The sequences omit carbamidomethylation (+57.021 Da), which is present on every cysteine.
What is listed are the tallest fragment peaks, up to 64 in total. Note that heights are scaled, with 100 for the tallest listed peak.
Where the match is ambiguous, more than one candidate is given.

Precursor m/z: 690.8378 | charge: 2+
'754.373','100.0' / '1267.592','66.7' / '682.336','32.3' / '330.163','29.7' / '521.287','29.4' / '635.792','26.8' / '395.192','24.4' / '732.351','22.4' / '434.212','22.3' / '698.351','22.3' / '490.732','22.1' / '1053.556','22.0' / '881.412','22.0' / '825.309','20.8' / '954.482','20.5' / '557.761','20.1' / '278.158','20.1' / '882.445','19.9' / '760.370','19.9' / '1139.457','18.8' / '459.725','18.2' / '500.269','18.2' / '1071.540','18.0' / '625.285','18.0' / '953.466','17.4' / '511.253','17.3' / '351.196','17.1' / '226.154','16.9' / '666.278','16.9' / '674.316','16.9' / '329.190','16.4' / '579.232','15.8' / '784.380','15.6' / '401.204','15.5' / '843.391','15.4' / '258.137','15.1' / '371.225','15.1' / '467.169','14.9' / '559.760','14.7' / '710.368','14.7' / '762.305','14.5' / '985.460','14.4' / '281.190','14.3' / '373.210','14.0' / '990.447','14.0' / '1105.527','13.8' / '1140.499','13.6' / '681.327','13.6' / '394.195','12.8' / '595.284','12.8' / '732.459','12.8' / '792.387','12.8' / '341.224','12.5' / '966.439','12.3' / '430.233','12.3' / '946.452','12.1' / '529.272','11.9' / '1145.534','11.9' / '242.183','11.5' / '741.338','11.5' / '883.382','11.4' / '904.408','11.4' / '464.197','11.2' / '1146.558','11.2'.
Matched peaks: 373.210 = y3 +PEK, 881.412 = y7, 1267.592 = y10 +KEE, 242.183 = b2 +IK, 371.225 = b3 +E, 500.269 = b4 +E, 1105.527 = b9, 732.351 = y6-H2O, 625.285 = y10-H2O²⁺, 843.391 = b7-H2O, 990.447 = b8-H2O, 682.336 = prec-NH3²⁺
Suggested sequence: IKEEMETFPEK
Est. probability: 0.99
Close rivals: none close
Elemental formula: C61H97N13O21S
Theoretical neutral mass: 1379.6643 Da
Precursor mass error: -2.3 ppm
Intensity explained: 22%
Bonds covered: 6 of 10
Protein match: Proteasome assembly chaperone 4 (Psmg4, P0C7N9)
Protein positions: 112-122
Protein's organism: Mus musculus
Order taken from the database: M5-F8, E10-K11

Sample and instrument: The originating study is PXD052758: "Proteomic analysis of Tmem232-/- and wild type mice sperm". Source species: Mus musculus. The sample: material: sperm from caudal epididymis; time: 8 weeks old; multiplexed genotypes: Tmem232 knockout and wild type. Peptides were produced with trypsin as the protease. Tandem mass spectra were obtained on timsTOF Pro. Peaks come from MaxQuant's processed lists, in which most multiply charged fragments are given as 1+.